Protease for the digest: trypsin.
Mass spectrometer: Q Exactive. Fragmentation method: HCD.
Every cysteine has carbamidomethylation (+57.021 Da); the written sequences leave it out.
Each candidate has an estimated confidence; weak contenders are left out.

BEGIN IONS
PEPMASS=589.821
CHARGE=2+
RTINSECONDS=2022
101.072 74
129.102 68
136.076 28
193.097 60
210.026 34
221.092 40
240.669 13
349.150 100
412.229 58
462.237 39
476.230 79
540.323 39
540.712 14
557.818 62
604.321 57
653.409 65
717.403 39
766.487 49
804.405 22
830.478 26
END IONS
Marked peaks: 349.150 is b3; 476.230 is y4; 101.072 is Imm-Q; 653.409 is y6-CH4SO; 557.818 is p-CH4SO^2; 193.097 is a2; 412.229 is y4-CH4SO; 604.321 is y5; 766.487 is y7-CH4SO; 221.092 is b2; 717.403 is y6; 462.237 is b4; 540.323 is y5-CH4SO; 136.076 is Imm-Y; 830.478 is y7
Putative IDs: {"GYQLLKPM[Oxidation]GR": "99%"}
Formula: C52H87N15O14S